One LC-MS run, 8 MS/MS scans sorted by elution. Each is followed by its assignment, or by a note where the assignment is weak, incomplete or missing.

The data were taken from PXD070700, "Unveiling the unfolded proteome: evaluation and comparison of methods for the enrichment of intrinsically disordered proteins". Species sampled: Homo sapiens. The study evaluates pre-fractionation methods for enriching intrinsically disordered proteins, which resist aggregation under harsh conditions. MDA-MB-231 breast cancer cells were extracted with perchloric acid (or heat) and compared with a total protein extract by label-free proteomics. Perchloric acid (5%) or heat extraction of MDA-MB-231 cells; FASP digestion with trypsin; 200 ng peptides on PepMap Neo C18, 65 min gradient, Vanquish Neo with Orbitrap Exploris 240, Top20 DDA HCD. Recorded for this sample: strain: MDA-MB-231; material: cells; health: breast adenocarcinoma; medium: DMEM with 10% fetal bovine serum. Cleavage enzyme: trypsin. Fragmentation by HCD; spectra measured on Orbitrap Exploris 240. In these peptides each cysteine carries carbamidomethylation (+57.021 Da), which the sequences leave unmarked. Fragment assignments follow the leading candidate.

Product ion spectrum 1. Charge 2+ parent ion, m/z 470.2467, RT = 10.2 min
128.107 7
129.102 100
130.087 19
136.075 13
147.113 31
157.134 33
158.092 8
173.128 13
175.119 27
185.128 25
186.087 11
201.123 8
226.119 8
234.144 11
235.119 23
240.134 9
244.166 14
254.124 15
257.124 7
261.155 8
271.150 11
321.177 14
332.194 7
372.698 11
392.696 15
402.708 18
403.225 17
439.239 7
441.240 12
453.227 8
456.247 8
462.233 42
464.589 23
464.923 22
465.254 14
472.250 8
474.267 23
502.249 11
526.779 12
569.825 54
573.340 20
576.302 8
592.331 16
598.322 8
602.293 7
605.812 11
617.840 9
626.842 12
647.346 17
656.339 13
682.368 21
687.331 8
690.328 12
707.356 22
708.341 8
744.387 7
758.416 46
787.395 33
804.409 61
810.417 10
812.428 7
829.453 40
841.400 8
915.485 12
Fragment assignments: [(158.09, "y1-NH3"), (175.12, "y1"), (240.13, "b2-H2O"), (439.24, "y4-NH3"), (456.25, "y4")]
Rank 1: KEEPPPSR 0.60 / KGASQSFSK 0.10
The fragments do not clearly separate these candidates.

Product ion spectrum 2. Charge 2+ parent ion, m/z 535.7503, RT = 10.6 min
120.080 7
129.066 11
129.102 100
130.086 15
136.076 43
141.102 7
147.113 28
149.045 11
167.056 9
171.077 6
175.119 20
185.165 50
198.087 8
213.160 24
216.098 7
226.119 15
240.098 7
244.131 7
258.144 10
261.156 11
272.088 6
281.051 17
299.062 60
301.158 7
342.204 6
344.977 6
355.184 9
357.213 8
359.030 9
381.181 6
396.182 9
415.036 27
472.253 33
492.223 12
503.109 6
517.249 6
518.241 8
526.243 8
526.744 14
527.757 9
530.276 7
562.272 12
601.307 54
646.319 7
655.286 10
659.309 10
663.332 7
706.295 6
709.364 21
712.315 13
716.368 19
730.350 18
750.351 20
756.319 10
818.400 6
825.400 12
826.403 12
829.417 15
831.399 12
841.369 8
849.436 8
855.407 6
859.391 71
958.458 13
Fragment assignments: [(129.10, "y1-H2O"), (130.09, "y1-NH3"), (136.08, "imm Y"), (147.11, "y1"), (198.09, "b2-H2O"), (216.10, "b2"), (244.13, "y2-NH3"), (261.16, "y2"), (492.22, "y4"), (526.74, "parent-H2O²⁺"), (655.29, "y5"), (855.41, "y7")]
Rank 1: QSVTYACNK 0.99
PTMs: only the fixed ones; Precursor mass error: -0.2 ppm; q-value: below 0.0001

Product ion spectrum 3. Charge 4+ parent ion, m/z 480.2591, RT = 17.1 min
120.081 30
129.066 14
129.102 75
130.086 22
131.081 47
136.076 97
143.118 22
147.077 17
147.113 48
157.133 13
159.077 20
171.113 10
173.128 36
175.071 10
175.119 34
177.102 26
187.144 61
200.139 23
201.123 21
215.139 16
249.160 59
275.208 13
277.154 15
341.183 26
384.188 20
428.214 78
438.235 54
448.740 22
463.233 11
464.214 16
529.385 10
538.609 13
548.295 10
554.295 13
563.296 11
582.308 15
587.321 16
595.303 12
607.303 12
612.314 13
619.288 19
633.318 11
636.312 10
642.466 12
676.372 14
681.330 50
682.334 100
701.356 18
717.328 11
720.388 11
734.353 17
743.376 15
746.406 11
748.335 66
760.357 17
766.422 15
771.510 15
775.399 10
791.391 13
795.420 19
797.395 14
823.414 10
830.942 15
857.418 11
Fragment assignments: [(120.08, "imm F"), (173.13, "a2"), (175.12, "y1"), (201.12, "b2"), (554.30, "y14³⁺"), (587.32, "y10²⁺"), (766.42, "y13²⁺"), (775.40, "b14²⁺"), (830.94, "y14²⁺")]
Rank 1: SIGEKTEASLVWFTPPR 0.50

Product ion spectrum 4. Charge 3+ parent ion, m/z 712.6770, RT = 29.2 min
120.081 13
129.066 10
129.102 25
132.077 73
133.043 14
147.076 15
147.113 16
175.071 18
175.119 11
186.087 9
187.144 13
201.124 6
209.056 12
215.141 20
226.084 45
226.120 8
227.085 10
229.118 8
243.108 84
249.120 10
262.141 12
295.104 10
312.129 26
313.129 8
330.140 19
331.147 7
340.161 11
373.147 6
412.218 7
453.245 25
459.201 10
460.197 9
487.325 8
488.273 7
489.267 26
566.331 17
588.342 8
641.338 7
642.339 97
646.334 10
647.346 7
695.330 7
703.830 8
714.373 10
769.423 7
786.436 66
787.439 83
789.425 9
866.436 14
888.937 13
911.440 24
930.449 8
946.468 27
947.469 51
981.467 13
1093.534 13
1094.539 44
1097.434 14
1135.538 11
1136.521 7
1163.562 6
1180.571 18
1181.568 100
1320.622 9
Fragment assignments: [(133.04, "imm C(cam)"), (147.08, "a2"), (175.07, "b2"), (175.12, "y1"), (642.34, "y5"), (888.94, "y16²⁺"), (911.44, "y8")]
Rank 1: SSGQSAQLLSHEPGDPPCLR 0.90
PTMs: only the fixed ones; Precursor mass error: +1.2 ppm; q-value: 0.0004
Likely co-fragmented peptide: NQSFCPTVNLDK, charge 2, m/z 711.84; its peaks: y1 147.11, b2 243.11, y2 262.14, b3 330.14, y4 489.27, y7 786.44, y8 946.47, y9 1093.53, y10 1180.57

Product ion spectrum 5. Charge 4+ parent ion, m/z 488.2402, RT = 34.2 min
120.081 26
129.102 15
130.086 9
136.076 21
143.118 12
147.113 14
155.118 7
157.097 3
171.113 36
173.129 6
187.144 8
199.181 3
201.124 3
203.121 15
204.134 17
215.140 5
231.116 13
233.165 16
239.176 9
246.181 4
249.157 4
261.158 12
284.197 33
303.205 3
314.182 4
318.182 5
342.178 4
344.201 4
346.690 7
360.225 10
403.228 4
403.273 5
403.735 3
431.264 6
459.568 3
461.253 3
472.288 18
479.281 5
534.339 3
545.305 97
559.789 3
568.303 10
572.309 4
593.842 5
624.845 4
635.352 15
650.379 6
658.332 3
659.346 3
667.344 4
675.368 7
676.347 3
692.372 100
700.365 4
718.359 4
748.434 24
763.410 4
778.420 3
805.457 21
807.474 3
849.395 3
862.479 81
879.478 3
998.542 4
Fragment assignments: [(120.08, "imm F"), (143.12, "a2"), (171.11, "b2"), (346.69, "y6²⁺"), (403.23, "y7²⁺"), (692.37, "y6"), (805.46, "y7")]
Rank 1: AVTASNDEEDLLIAGEFR 0.40 / M[Oxidation]EEMGNRIEDLQKNVK 0.05
The fragments do not clearly separate these candidates.

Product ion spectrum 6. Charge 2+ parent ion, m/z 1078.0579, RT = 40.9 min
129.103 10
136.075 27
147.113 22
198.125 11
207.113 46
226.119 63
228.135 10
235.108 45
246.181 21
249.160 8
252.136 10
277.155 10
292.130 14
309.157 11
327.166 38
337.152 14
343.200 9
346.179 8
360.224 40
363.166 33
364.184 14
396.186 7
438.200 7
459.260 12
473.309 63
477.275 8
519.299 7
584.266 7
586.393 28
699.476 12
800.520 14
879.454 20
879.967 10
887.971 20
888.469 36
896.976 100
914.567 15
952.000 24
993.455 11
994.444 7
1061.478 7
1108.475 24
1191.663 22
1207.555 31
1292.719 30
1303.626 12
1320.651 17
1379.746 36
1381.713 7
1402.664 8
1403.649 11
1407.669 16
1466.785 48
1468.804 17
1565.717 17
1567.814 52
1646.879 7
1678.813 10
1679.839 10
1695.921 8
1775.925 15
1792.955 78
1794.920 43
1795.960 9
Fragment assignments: [(129.10, "y1-H2O"), (136.08, "imm Y"), (147.11, "y1"), (198.13, "internal QP-CO"), (207.11, "a2"), (226.12, "internal QP"), (228.14, "internal LN"), (235.11, "b2"), (246.18, "y2"), (292.13, "internal YQ"), (343.20, "y3-NH3"), (360.22, "y3"), (363.17, "b3"), (473.31, "y4"), (887.97, "y16-H2O²⁺"), (888.47, "y16-NH3²⁺"), (896.98, "y16²⁺"), (952.00, "y17-H2O²⁺"), (1775.93, "y16-NH3"), (1792.96, "y16")]
Rank 1: AYQPQISSTNYNTLTLNVK 0.85
PTMs: none; Precursor mass error: +2.6 ppm; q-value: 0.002

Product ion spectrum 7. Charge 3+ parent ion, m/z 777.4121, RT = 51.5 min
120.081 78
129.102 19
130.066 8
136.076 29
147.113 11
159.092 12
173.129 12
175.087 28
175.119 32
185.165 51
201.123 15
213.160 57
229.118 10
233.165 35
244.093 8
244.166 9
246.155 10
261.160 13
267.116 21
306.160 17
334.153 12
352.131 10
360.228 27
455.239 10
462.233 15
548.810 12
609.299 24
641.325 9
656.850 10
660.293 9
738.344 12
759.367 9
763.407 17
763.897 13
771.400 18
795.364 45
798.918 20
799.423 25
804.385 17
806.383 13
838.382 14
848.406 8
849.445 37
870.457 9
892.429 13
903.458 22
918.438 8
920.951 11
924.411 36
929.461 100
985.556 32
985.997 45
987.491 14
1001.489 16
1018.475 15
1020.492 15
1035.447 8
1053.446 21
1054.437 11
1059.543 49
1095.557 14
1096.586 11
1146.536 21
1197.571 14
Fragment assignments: [(120.08, "imm F"), (173.13, "internal VT-CO"), (175.12, "y1"), (185.17, "a2"), (201.12, "internal VT"), (213.16, "b2"), (233.17, "internal LF-CO"), (261.16, "internal LF"), (360.23, "b3"), (548.81, "y9²⁺"), (656.85, "y11²⁺"), (763.41, "y13²⁺"), (771.40, "parent-H2O³⁺"), (798.92, "y14²⁺"), (799.42, "y14²⁺ M+1"), (849.45, "y15²⁺"), (920.95, "y16-NH3²⁺"), (929.46, "y16²⁺"), (986.00, "y17²⁺"), (1059.54, "y18²⁺")]
Rank 1: VLFICTANVTDTIPEPLRDR 0.90
PTMs: only the fixed ones; Precursor mass error: +1.9 ppm; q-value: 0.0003
Likely co-fragmented peptide: AFVHWYVGEGMEEGEFSEAR, charge 3, m/z 777.35; its peaks: y2 246.16, b4 455.24, y4 462.23, y5 609.30, y6 738.34, y7 795.36, b6 804.39, b7 903.46, y8 924.41, y9 1053.45, b10 1146.54

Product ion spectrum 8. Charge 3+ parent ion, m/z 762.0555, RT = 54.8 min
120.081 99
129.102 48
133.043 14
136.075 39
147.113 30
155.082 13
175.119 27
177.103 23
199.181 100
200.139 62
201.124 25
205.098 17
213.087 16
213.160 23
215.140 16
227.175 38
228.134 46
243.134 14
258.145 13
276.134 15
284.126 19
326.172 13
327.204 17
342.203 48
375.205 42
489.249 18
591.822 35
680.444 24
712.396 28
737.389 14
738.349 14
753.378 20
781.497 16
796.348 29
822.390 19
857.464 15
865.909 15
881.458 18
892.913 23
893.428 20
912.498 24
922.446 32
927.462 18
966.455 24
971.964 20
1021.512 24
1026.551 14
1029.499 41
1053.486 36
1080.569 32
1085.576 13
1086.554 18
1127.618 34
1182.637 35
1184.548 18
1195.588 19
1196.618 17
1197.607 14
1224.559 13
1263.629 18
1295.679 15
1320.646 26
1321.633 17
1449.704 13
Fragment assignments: [(120.08, "imm F"), (129.10, "y1-H2O"), (133.04, "imm C(cam)"), (147.11, "y1"), (155.08, "internal GP"), (199.18, "a2"), (201.12, "internal LS"), (213.16, "internal VL"), (227.18, "b2"), (258.15, "internal LSG"), (284.13, "internal EGP"), (342.20, "b3"), (375.21, "y3"), (489.25, "y4"), (796.35, "y6"), (822.39, "y15²⁺"), (865.91, "y16²⁺"), (922.45, "y17²⁺"), (966.46, "y8"), (1029.50, "y19²⁺"), (1053.49, "y9"), (1263.63, "y11"), (1320.65, "y12"), (1449.70, "y13")]
Rank 1: LLDVLSGHEGPISGLCFNPMK 0.99
PTMs: only the fixed ones; Precursor mass error: +2.4 ppm; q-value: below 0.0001